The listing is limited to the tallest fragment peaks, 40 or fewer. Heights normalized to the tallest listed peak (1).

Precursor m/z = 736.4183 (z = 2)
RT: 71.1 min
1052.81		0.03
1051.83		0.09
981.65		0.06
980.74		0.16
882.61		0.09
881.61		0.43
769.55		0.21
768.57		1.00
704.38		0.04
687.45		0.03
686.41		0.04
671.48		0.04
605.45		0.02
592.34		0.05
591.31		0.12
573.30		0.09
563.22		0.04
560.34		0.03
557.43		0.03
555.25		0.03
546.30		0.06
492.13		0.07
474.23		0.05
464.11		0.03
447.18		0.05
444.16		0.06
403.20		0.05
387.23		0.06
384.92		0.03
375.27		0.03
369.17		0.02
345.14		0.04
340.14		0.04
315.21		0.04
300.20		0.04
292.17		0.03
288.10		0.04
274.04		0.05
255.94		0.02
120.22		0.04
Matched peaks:
m/z 387.23: y3+
m/z 671.48: y6+
m/z 768.57: y7+
m/z 384.92: y7++
m/z 881.61: y8+
m/z 980.74: y9+
m/z 1051.83: y10+
m/z 292.17: b3+
m/z 492.13: b5+
m/z 591.31: b6+
m/z 704.38: b7+
m/z 403.20: b4-H2O+
m/z 474.23: b5-H2O+
m/z 573.30: b6-H2O+
m/z 686.41: b7-H2O+
m/z 464.11: a5+
m/z 563.22: a6+
m/z 592.34: b6+ isotope
m/z 769.55: y7+ isotope
m/z 882.61: y8+ isotope
m/z 981.65: y9+ isotope
m/z 1052.81: y10+ isotope
What it could be: {"FGSEAVIPGNIIVR": "high, 99%"}
Formula: C67H110N18O19; Monoisotopic mass: 1470.8195 Da; Precursor mass error: +1.8 ppm; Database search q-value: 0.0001; Source protein: Large ribosomal subunit protein bL27 (rpmA, A9VYM7); Residues: 26-39; Residues the ladder does not order: F1-S3, G9-I11, I12-R14

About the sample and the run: The specimen is from Methylorubrum extorquens PA1. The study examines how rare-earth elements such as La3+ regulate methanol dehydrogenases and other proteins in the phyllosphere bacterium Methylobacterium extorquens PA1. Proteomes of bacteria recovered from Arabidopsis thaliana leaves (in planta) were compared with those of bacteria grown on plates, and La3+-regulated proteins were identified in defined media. Experimental condition: strain: PA1; material: bacterial cells. The proteins were cleaved with trypsin. Tandem mass spectra were obtained on Orbitrap Fusion by means of HCD fragmentation. MS2 resolution: low (0.5 m/z tolerance).